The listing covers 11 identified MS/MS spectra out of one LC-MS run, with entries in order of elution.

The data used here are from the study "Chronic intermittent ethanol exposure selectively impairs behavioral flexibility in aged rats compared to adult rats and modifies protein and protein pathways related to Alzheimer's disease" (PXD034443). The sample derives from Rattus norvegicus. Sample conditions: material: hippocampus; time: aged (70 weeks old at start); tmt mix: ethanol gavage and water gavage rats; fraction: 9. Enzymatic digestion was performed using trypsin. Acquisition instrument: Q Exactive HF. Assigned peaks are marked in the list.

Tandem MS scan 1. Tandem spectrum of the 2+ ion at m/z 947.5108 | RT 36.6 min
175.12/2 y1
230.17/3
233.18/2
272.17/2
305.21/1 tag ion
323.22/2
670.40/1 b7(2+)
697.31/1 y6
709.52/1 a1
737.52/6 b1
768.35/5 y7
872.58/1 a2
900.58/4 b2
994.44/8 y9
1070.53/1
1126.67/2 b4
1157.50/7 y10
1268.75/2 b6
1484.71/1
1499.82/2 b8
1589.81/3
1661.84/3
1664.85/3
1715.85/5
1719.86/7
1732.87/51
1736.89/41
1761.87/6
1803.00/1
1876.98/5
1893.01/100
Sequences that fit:
1) (+304.21)-K(+304.21)YPEAAAC(+57.02)YGR - 90%
Elemental formula: C72[13C]14H134N18[15N]4O23S; Mass error: +0.3 ppm; Bond coverage: 8 of 10; Organism: Rattus norvegicus; Measured neutral mass: 1893.007 Da

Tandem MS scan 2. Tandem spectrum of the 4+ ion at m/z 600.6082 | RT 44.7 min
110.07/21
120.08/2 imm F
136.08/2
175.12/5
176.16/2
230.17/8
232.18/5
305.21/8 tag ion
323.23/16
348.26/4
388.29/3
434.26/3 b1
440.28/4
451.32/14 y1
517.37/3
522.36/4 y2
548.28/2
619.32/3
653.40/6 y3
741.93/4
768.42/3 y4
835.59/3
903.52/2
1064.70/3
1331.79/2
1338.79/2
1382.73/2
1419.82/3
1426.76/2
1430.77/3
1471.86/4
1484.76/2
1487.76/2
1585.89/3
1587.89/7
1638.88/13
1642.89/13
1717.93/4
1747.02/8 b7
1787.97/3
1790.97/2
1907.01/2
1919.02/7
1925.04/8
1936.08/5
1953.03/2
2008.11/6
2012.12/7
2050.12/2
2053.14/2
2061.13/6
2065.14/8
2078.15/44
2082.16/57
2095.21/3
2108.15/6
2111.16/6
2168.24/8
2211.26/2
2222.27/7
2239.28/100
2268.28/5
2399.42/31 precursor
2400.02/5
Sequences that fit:
1) (+304.21)-EK(+304.21)GK(+304.21)FEDMAK(+304.21) - 90%
Elemental formula: C83[13C]28H183N17[15N]8O29S; Mass error: +0.0 ppm; Bond coverage: 5 of 9; Measured neutral mass: 2398.404 Da

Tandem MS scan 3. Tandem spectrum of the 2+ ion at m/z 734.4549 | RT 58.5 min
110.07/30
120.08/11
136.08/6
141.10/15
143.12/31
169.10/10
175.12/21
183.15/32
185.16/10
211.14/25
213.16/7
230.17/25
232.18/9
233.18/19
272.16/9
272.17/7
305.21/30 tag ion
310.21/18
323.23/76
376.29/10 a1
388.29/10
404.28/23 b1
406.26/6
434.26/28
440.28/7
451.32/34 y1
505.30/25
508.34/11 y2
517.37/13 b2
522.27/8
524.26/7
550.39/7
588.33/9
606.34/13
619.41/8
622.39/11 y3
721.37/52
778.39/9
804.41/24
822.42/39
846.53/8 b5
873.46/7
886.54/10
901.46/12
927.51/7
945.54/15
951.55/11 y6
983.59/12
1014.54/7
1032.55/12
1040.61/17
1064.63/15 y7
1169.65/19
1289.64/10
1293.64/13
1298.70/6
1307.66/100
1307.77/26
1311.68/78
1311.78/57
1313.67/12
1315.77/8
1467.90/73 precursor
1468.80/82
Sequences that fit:
1) (+304.21)-VISELNGK(+304.21) - 90%
Elemental formula: C53[13C]14H116N12[15N]4O19; Mass error: -0.1 ppm; Bond coverage: 5 of 7; Measured neutral mass: 1466.895 Da

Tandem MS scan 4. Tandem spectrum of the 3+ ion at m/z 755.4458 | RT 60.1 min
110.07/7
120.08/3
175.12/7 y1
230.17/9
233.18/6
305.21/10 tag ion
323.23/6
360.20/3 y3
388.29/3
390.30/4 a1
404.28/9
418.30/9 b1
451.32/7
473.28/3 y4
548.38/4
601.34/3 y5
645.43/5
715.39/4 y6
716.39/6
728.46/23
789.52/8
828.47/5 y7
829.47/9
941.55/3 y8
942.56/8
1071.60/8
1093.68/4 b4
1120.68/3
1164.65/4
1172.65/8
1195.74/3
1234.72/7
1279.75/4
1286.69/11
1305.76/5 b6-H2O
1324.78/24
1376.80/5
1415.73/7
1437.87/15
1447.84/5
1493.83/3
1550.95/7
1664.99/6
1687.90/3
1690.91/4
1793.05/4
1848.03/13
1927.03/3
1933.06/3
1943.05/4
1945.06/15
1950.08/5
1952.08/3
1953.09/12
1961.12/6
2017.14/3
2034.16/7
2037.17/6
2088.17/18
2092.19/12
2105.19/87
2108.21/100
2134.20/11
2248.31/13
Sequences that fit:
1) (+304.21)-IK(+304.21)ENTEIINQLQGR - 90%
Elemental formula: C86[13C]14H172N24[15N]4O30; Mass error: +0.5 ppm; Bond coverage: 9 of 13; Measured neutral mass: 2263.316 Da

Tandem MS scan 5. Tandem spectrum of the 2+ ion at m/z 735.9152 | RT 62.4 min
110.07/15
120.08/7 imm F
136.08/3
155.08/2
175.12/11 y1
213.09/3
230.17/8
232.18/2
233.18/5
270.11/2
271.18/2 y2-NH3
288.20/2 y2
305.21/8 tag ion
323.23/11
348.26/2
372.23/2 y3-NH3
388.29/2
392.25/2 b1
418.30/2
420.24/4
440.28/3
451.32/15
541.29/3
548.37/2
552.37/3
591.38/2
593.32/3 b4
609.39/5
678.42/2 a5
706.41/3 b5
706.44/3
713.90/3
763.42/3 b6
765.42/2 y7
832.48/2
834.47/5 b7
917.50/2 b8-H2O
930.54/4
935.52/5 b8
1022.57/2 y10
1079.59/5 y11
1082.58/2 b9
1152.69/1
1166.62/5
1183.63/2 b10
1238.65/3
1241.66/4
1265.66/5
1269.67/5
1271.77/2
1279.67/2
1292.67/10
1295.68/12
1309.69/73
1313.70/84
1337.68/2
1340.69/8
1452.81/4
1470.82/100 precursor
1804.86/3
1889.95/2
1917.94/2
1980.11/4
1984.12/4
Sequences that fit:
1) (+304.21)-SGSGLGATFTLR - 90%
Elemental formula: C58[13C]7H108N16[15N]2O20; Mass error: -0.3 ppm; Bond coverage: 10 of 11; Organism: Rattus norvegicus; Measured neutral mass: 1469.816 Da

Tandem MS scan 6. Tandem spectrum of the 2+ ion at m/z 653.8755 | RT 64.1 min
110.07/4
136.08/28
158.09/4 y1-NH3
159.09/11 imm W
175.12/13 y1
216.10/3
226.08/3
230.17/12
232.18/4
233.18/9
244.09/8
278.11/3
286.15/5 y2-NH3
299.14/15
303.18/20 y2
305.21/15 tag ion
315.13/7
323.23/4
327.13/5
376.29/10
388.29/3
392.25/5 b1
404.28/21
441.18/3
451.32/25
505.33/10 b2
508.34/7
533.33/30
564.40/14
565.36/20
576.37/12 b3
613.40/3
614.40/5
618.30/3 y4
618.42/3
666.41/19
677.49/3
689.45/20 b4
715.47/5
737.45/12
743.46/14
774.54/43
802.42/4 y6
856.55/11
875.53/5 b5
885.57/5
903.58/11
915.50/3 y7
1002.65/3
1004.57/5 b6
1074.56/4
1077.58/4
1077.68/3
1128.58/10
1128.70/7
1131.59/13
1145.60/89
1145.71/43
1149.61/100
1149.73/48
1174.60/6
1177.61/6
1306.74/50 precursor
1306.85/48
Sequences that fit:
1) (+304.21)-SLALWEQR - 90%
Elemental formula: C53[13C]7H96N14[15N]2O16; Mass error: -0.1 ppm; Bond coverage: 7 of 7; Organism: Rattus norvegicus; Measured neutral mass: 1305.736 Da

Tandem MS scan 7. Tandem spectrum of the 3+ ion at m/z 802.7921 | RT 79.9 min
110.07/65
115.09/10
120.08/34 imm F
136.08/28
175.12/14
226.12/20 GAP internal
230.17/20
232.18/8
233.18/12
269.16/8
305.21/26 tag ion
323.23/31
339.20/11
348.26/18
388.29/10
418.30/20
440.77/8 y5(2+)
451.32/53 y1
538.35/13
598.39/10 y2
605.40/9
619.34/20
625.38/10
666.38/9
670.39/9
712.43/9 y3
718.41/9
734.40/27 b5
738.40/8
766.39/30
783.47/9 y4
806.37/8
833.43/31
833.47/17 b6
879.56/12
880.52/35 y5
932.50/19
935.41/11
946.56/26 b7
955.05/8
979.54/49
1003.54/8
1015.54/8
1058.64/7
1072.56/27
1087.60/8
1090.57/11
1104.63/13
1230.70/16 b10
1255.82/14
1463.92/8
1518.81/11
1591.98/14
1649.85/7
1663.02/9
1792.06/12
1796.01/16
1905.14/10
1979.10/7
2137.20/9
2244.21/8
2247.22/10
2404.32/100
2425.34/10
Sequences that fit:
1) (+304.21)-GLSGDVLINGAPQPANFK(+304.21) - 98%
Elemental formula: C96[13C]14H178N24[15N]4O31; Mass error: -0.8 ppm; Bond coverage: 9 of 17; Organism: Rattus norvegicus; Measured neutral mass: 2405.354 Da

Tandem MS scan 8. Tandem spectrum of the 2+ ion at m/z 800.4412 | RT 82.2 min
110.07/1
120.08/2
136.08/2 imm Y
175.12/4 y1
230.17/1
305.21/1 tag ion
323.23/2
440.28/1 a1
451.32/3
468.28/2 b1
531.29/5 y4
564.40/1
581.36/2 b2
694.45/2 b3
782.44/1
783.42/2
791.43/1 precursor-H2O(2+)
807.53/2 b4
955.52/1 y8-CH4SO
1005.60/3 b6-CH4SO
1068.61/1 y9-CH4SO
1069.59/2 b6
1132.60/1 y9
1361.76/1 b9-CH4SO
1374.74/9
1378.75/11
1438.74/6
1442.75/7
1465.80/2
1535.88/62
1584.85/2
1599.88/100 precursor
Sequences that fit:
1) (+304.21)-YLLLM(+15.99)DLQDR - 90%
Elemental formula: C65[13C]7H119N15[15N]2O21S; Mass error: +1.0 ppm; Bond coverage: 6 of 9; Organism: Rattus norvegicus; Measured neutral mass: 1598.868 Da

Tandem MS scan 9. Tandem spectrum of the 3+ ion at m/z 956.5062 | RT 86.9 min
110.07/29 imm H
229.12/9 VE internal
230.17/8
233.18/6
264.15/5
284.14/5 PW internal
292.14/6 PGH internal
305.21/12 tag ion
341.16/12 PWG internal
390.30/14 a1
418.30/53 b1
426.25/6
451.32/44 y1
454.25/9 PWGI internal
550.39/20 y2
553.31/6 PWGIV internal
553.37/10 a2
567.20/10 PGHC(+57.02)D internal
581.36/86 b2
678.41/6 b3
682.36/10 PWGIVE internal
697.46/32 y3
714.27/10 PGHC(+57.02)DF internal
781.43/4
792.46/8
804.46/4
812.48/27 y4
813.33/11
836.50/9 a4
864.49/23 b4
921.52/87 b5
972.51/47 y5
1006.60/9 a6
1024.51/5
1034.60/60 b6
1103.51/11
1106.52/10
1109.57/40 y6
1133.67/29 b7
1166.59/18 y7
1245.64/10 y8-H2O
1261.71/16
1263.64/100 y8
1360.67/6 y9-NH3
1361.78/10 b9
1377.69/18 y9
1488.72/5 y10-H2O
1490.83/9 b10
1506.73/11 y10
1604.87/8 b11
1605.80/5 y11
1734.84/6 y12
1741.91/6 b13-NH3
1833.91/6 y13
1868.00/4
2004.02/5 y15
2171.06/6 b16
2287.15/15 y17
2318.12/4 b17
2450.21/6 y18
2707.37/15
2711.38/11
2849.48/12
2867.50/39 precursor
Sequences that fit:
1) (+304.21)-LYPWGIVEVENPGHC(+57.02)DFVK(+304.21) - 99%
Elemental formula: C121[13C]14H201N27[15N]4O35S; Mass error: -0.2 ppm; Bond coverage: 18 of 18; Measured neutral mass: 2866.497 Da

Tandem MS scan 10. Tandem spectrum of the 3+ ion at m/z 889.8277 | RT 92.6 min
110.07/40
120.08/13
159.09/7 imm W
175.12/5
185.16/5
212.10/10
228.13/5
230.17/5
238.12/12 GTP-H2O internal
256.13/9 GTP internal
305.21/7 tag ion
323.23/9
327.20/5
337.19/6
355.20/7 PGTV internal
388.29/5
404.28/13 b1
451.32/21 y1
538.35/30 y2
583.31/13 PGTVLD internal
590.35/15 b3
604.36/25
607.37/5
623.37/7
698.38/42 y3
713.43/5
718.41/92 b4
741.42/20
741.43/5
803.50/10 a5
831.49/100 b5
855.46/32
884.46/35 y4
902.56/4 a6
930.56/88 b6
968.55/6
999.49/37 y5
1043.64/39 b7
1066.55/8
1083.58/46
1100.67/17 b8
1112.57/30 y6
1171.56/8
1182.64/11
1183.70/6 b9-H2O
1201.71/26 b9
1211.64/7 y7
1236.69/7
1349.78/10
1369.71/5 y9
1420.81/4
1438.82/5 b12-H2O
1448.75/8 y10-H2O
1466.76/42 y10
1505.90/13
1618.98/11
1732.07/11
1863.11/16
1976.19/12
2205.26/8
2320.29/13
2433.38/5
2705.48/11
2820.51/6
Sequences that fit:
1) (+304.21)-VGEQIVIGTPGTVLDWC(+57.02)SK(+304.21) - 99%
Elemental formula: C107[13C]14H197N25[15N]4O35S; Mass error: +0.5 ppm; Bond coverage: 16 of 18; Measured neutral mass: 2666.461 Da

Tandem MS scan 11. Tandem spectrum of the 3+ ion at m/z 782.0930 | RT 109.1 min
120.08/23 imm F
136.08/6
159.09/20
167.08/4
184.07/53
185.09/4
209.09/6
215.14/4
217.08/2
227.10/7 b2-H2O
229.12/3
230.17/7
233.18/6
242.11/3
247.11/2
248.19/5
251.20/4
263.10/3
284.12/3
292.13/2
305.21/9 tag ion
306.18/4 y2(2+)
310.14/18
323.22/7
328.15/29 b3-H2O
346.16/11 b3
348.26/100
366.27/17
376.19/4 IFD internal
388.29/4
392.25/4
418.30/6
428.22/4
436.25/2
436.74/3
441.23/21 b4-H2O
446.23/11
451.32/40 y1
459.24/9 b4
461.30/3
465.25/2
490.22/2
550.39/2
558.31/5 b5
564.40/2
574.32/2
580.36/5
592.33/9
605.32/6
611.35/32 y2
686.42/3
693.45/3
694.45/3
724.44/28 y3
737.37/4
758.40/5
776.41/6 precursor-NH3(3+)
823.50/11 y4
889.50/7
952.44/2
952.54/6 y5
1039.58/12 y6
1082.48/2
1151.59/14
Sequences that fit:
1) (+42.01)-TTTLVSATIFDLSEVLC(+57.02)K(+304.21) - 99%
Elemental formula: C98[13C]7H175N21[15N]2O34S; Mass error: +0.2 ppm; Bond coverage: 9 of 17; Organism: Rattus norvegicus; Measured neutral mass: 2343.257 Da